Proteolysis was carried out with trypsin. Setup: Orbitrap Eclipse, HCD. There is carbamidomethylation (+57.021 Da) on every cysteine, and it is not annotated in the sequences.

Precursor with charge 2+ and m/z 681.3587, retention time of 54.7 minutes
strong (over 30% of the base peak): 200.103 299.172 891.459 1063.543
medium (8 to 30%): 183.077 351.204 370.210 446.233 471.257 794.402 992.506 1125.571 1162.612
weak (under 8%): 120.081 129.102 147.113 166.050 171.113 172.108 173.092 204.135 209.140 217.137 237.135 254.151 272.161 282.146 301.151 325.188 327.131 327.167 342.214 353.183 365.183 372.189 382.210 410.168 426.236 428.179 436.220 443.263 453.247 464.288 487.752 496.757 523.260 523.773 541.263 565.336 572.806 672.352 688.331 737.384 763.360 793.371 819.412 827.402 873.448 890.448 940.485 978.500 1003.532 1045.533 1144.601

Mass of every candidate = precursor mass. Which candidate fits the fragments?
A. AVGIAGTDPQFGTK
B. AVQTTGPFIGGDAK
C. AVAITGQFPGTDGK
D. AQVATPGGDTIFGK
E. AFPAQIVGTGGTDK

The answer is D. Matched b and y fragment ions: 2 for A, 4 for B, 3 for C, 17 for D and 2 for E.

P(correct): 99%
Explained peaks: 120.081 = F immonium, 129.102 = y1-H2O, 147.113 = y1, 171.113 = internal VA, 172.108 = a2, 173.092 = internal AT, 183.077 = b2-NH3, 200.103 = b2, 204.135 = y2, 254.151 = internal VAT-H2O, 272.161 = internal VAT, 282.146 = b3-NH3, 299.172 = b3, 327.131 = internal PGGD, 327.167 = internal ATPG, 342.214 = a4, 351.204 = y3, 353.183 = b4-NH3, 370.210 = b4, 428.179 = internal PGGDT, 443.263 = a5, 446.233 = y9++, 453.247 = b5-H2O, 464.288 = y4, 471.257 = b5, 487.752 = y10-H2O++, 496.757 = y10++, 541.263 = internal PGGDTI, 565.336 = y5, 572.806 = y12-H2O++, 672.352 = precursor-H2O++, 737.384 = y7, 794.402 = y8, 873.448 = y9-H2O, 891.459 = y9, 992.506 = y10, 1045.533 = y11-H2O, 1063.543 = y11, 1144.601 = y12-H2O, 1162.612 = y12